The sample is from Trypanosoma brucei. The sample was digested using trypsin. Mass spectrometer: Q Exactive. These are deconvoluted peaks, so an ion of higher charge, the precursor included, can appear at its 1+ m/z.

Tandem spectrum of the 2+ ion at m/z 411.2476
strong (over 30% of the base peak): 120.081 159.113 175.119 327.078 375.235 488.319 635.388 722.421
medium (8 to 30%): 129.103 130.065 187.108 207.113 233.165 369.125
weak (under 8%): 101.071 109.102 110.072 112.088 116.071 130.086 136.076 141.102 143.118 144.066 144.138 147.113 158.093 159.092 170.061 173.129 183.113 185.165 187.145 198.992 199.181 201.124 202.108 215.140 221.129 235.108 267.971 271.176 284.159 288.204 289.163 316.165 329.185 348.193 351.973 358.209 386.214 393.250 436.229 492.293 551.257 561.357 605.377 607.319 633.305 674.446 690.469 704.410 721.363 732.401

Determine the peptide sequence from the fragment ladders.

Precursor record: m/z 411.2476 | charge 2+ | neutral mass 820.481 Da.

y series, C-terminal end first, starting from the mass of water plus a proton (19.018):
y1 175.119: +156.101 = R
y2 288.204: +113.085 = L/I
y3 375.235: +87.031 = S
y4 488.319: +113.084 = L/I
y5 635.388: +147.069 = F
y6 722.421: +87.033 = S
Gap from the last y ion to MH+: 99.07 = V

This spectrum was matched to VSFLSLR, which has a computed mass of 820.481 Da. The mass differences alone cannot distinguish L from I.

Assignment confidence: 99%
Explained peaks: 112.088 imm(R-NH3), 120.081 imm(F), 158.093 y1-NH3, 159.113 a2, 173.129 int(LS-CO), 175.119 y1, 183.113 int(LS-H2O), 187.108 b2, 201.124 int(LS), 207.113 int(SF-CO), 235.108 int(SF), 271.176 y2-NH3, 288.204 y2, 316.165 b3-H2O, 348.193 int(SFL), 358.209 y3-NH3, 375.235 y3, 488.319 y4, 635.388 y5, 704.410 y6-H2O, 722.421 y6